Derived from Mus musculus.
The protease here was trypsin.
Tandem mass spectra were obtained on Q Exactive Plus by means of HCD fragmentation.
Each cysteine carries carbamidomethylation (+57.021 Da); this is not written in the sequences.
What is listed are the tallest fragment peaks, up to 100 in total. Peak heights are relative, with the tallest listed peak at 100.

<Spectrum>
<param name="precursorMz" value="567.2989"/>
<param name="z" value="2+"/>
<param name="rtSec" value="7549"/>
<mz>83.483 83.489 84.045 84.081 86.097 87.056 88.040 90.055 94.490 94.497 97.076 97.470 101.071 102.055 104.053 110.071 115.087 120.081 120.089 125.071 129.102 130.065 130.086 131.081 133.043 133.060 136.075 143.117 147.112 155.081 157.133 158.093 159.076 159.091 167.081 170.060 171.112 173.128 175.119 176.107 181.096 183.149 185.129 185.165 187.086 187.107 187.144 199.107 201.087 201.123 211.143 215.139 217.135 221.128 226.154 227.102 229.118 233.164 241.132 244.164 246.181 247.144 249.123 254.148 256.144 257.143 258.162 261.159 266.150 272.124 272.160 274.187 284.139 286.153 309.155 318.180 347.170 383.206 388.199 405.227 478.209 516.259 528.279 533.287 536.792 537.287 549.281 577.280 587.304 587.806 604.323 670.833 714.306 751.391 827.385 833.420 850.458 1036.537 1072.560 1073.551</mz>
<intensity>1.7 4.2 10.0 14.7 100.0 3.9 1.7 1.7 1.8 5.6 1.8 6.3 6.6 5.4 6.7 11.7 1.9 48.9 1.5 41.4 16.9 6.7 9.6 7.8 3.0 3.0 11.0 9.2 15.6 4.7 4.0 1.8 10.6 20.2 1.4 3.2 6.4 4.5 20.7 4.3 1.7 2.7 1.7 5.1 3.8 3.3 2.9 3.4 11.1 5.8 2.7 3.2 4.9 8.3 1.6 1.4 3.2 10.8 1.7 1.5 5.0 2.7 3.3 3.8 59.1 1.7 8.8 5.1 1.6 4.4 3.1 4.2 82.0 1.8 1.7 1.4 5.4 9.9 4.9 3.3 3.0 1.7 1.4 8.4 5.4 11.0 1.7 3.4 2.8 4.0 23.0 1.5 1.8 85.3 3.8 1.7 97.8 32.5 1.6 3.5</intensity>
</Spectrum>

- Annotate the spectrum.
  175.119	y1
274.187	y2
405.227	y3
533.287	y4
604.323	y5
751.391	y6
850.458	y7
1036.537	y8
284.139	b2
383.206	b3
158.093	y1-NH3
388.199	y3-NH3
516.259	y4-NH3
256.144	a2
247.144	internal-VF
258.162	internal-WV-CO
286.153	internal-WV
318.180	internal-VFA
347.170	internal-FAQ
478.209	internal-FAQM
84.045	Imm-Q-NH3
101.071	Imm-Q
104.053	Imm-M
120.081	Imm-F
159.091	Imm-W

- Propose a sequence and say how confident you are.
  1. PWVFAQMVR, 0.99

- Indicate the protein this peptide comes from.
  Synapsin-1 (Syn1, O88935), residues 226 to 234.

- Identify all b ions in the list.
  b2 and b3.

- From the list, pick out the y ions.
  y1, y2, y3, y4, y5, y6, y7 and y8.